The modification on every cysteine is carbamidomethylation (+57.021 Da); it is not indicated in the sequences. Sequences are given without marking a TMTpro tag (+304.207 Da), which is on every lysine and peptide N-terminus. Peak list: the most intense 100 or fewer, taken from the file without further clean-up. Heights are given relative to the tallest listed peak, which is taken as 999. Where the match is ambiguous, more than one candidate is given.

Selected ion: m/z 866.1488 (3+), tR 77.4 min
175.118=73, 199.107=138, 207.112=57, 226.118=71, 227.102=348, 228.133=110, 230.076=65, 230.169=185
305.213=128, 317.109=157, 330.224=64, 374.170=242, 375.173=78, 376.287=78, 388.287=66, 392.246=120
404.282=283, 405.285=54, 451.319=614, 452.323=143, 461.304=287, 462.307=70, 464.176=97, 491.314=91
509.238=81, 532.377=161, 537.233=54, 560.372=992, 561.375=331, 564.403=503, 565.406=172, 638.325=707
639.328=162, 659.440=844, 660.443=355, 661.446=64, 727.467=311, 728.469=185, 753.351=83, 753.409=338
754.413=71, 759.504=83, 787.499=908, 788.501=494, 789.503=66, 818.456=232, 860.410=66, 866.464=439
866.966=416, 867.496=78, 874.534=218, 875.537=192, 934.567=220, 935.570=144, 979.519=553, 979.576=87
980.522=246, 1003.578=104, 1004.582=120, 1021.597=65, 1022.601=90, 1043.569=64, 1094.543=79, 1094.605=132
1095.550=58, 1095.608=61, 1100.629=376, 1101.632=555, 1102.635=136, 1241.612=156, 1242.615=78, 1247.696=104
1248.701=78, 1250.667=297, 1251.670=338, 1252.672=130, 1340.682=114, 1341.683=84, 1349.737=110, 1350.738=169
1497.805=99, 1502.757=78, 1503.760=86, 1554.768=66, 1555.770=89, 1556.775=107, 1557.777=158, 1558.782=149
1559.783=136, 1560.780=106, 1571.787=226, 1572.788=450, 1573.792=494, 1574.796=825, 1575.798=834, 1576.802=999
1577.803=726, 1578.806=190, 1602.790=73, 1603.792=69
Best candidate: VGVVQFSNDVFPEFYLK
Confidence: 0.99
Competing matches: -
PTMs: only the fixed ones
Formula: C112[13C]14H188N22[15N]4O32
Error: +0.4 ppm
Matched intensity: 48%
Bond coverage: 15 of 16
Protein: Collagen alpha-3(VI) chain (COL6A3, P12111)
Taxon: Homo sapiens
Explained peaks: 199.107 = internal PE-CO, 227.102 = internal PE, 228.133 = internal VQ, 230.076 = internal ND, 305.213 = cleaved tag, 317.109 = internal SND, 374.170 = internal FPE, 375.173 = internal FPE 13C, 376.287 = a1+, 404.282 = b1+, 405.285 = b1+ 13C, 451.319 = y1+, 452.323 = y1+ 13C, 461.304 = b2+, 462.307 = b2+ 13C, 464.176 = internal FSND, 532.377 = a3+, 537.233 = internal PEFY, 560.372 = b3+, 561.375 = b3+ 13C, 564.403 = y2+, 565.406 = y2+ 13C, 659.440 = b4+, 660.443 = b4+ 13C, 661.446 = b4+ 13C2, 727.467 = y3+, 728.469 = y3+ 13C, 759.504 = a5+, 787.499 = b5+, 788.501 = b5+ 13C, 789.503 = b5+ 13C2, 874.534 = y4+, 875.537 = y4+ 13C, 934.567 = b6+, 935.570 = b6+ 13C, 1003.578 = y5+, 1004.582 = y5+ 13C, 1021.597 = b7+, 1100.629 = y6+, 1247.696 = y7+, 1248.701 = y7+ 13C, 1250.667 = b9+, 1251.670 = b9+ 13C, 1252.672 = b9+ 13C2, 1349.737 = b10+, 1350.738 = b10+ 13C

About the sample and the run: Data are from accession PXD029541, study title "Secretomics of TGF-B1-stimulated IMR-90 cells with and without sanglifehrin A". The sample under study is from Homo sapiens. The study asks whether the natural product sanglifehrin A, which targets the collagen chaperone cyclophilin B, reduces collagen secretion by activated myofibroblasts. The secreted proteins of TGF-beta1-stimulated IMR-90 lung fibroblasts, with and without sanglifehrin A, were profiled by TMT-labelled quantitative proteomics. Each run holds a fraction of one multiplexed pool. Recorded for this sample: strain: IMR-90; material: lung fibroblast culture supernatant (secretome); method: TMT multiplexed, Orbitrap Fusion Lumos; extract: tryptic peptides. Proteins were subjected to digestion with trypsin.